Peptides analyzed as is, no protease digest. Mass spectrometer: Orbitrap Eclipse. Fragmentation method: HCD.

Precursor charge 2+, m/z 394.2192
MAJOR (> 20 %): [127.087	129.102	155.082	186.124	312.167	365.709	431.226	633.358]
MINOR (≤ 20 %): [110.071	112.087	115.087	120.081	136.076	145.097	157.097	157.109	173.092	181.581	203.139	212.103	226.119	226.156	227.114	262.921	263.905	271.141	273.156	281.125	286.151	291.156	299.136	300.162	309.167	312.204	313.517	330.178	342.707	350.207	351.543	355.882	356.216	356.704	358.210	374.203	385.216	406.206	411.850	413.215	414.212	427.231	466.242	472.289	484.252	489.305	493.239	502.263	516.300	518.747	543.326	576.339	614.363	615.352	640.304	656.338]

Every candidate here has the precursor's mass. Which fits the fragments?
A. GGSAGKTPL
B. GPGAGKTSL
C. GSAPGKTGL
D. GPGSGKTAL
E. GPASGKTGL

D, GPGSGKTAL. Matched b and y ions stand at 2 for A, 6 for B, 3 for C, 10 for D and 6 for E.

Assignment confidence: 0.99
Fragment matches: 127.09 (a(2)); 633.36 (y(7)); 155.08 (b(2)); 365.71 (y(8)(2+)); 489.31 (y(5)); 615.35 (y(7)-H2O); 330.18 (int(GSGK)); 484.25 (b(6)); 212.10 (b(3)); 356.70 (y(8)-H2O(2+)); 273.16 (int(SGK)); 385.22 (prec-H2O(2+)); 576.34 (y(6)); 203.14 (y(2)); 299.14 (b(4)); 427.23 (int(PGSGK)); 466.24 (b(6)-H2O); 358.21 (int(GKTA)); 271.14 (a(4)); 374.20 (int(SGKT)); 656.34 (b(8)); 281.13 (b(4)-H2O)